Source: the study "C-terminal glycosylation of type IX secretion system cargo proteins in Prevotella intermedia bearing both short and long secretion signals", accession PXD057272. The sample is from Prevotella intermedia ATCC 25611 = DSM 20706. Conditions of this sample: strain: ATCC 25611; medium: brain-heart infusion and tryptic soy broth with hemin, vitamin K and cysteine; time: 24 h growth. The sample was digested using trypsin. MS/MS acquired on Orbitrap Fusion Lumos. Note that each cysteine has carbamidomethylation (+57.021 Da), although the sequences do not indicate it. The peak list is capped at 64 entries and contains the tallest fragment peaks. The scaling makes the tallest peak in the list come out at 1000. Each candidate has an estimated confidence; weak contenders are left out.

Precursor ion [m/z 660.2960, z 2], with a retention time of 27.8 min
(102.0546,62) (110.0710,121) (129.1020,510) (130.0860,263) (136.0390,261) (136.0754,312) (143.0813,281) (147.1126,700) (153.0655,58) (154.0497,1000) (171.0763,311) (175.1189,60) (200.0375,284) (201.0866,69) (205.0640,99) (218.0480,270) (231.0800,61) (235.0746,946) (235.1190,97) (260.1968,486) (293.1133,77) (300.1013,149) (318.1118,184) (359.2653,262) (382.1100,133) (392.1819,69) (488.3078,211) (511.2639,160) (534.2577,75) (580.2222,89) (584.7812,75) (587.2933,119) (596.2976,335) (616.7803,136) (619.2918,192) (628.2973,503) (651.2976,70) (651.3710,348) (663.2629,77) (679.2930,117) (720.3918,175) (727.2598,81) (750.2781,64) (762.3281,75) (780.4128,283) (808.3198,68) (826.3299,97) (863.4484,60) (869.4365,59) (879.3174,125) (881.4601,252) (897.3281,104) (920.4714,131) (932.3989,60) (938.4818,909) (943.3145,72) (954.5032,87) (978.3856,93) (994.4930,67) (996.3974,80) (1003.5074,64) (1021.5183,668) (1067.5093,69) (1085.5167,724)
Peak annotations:
147.1126 → y1 +K
260.1968 → y2 +I
359.2653 → y3 +V
488.3078 → y4 +E
651.3710 → y5 +Y
780.4128 → y6 +E
881.4601 → y7 +T
938.4818 → y8 +G
1085.5167 → y9 +M[Oxidation]
616.7803 → y10^2+ +M[Oxidation]
235.0746 → b2 +SM[Oxidation]
382.1100 → b3 +M[Oxidation]
129.1020 → y1-H2O
130.0860 → y1-NH3
863.4484 → y7-H2O
920.4714 → y8-H2O
1021.5183 → y9-CH4SO
1067.5093 → y9-H2O
534.2577 → y9-H2O^2+
584.7812 → y10-CH4SO^2+
171.0763 → b2-CH4SO
318.1118 → b3-CH4SO
897.3281 → b8-CH4SO
943.3145 → b8-H2O
996.3974 → b9-CH4SO
628.2973 → precursor-CH4SO^2+
651.2976 → precursor-H2O^2+
205.0640 → int(M[Oxidation]G)
293.1133 → int(EY)
392.1819 → int(YEV)
102.0546 → E immonium
136.0754 → Y immonium
Top candidate: SM[Oxidation]M[Oxidation]GTEYEVIK
Confidence in the match: 0.99
Next best: nothing close
Mods: oxidation on M2 and oxidation on M3; Elemental formula: C55H90N12O21S2; Error: -0.8 ppm; Intensity explained: 65%; Bond coverage: 10 of 10; Neutral mass: 1318.577 Da; Order not shown by the fragments: none